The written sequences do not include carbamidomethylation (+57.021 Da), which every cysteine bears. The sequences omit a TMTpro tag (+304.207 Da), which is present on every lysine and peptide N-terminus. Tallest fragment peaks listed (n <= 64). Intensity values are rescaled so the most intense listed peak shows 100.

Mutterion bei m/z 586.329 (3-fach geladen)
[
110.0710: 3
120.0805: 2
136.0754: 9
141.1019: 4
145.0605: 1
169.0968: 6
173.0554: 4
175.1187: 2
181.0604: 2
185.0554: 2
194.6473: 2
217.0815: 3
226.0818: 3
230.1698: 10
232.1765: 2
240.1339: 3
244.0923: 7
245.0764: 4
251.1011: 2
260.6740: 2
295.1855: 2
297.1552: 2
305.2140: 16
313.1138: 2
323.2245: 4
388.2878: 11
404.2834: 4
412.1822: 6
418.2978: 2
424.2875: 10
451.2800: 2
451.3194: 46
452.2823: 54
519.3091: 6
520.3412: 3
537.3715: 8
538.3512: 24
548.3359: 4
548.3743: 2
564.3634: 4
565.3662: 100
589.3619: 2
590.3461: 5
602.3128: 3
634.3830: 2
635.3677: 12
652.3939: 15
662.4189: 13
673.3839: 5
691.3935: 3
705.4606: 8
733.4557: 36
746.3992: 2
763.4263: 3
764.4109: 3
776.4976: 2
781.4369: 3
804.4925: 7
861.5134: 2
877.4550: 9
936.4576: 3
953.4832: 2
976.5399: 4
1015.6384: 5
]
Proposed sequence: FLPAAGDENSK - 99%
Mods: only the fixed ones | Monoisotopic mass: 1755.9652 Da | Bonds covered: 10 of 10 | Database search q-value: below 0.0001 | Protein's organism: Mus musculus | Neutral mass: 1755.965 Da
Interpreted peaks: [(120.0805, "immonium F"), (141.1019, "int(PA-28)"), (145.0605, "int(GD-28)"), (169.0968, "int(PA)"), (173.0554, "int(GD)"), (217.0815, "int(DE-28)"), (226.0818, "int(EN-18)"), (240.1339, "int(PAA)"), (244.0923, "int(EN)"), (245.0764, "int(DE)"), (260.6740, "y2-18^2"), (297.1552, "int(PAAG)"), (305.2140, "intact tag"), (412.1822, "int(PAAGD)"), (424.2875, "a1"), (451.3194, "y1"), (452.2823, "b1"), (520.3412, "y2-18"), (537.3715, "a2"), (538.3512, "y2"), (565.3662, "b2"), (634.3830, "y3-18"), (635.3677, "y3-17"), (652.3939, "y3"), (662.4189, "b3"), (705.4606, "a4"), (733.4557, "b4"), (763.4263, "y4-18"), (764.4109, "y4-17"), (776.4976, "a5"), (781.4369, "y4"), (804.4925, "b5"), (861.5134, "b6"), (936.4576, "y6-17"), (953.4832, "y6"), (976.5399, "b7")]

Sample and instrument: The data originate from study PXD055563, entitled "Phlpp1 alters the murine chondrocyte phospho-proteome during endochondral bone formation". Sample from Mus musculus. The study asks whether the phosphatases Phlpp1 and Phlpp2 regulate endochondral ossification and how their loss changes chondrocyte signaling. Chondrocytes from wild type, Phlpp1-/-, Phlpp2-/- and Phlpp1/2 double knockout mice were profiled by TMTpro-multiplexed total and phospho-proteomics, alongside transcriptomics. Recorded for this sample: material: chondrocytes; extract: total protein (unenriched); fraction: 09. The digestion used trypsin. Acquisition instrument: Orbitrap Fusion Lumos.